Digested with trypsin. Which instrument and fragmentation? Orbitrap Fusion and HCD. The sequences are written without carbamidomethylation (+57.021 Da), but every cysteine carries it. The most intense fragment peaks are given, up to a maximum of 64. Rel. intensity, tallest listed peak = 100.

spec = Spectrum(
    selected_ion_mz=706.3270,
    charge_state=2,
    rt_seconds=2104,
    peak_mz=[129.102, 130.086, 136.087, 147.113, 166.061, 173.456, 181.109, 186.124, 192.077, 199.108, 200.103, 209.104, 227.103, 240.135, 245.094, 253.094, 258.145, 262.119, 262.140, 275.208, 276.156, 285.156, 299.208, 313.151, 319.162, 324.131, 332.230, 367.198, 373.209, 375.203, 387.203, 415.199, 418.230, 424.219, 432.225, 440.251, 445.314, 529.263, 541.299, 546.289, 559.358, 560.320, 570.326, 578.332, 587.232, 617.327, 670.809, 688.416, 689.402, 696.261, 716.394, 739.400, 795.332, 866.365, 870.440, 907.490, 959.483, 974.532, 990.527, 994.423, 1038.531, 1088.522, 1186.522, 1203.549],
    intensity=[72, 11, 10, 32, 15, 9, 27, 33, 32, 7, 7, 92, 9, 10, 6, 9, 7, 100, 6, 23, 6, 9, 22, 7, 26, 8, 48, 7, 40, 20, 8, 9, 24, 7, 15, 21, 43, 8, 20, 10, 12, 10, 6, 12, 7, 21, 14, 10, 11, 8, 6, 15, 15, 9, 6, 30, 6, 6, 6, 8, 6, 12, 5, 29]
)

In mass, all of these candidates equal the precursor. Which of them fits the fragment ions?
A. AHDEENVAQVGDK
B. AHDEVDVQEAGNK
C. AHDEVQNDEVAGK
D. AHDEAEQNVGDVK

A, which is AHDEENVAQVGDK.

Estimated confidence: secure, 99%
Matched peaks: 147.113 -> y1+, 262.140 -> y2+, 319.162 -> y3+, 418.230 -> y4+, 546.289 -> y5+, 617.327 -> y6+, 716.394 -> y7+, 959.483 -> y9+, 1088.522 -> y10+, 1203.549 -> y11+, 670.809 -> y12++, 209.104 -> b2+, 324.131 -> b3+, 696.261 -> b6+, 795.332 -> b7+, 866.365 -> b8+, 994.423 -> b9+, 129.102 -> y1-H2O+, 130.086 -> y1-NH3+, 529.263 -> y5-NH3+, 1186.522 -> y11-NH3+, 181.109 -> a2+, 285.156 -> internal NVA
Apparently also in the isolation window: KEVM[Oxidation]PAPTPAPEK (2+, m/z 705.87): 258.145 -> b2+, 276.156 -> y2+, 373.209 -> y3+, 541.299 -> y5+, 739.400 -> y7+, 870.440 -> b8+, 907.490 -> y9+, 1038.531 -> b10+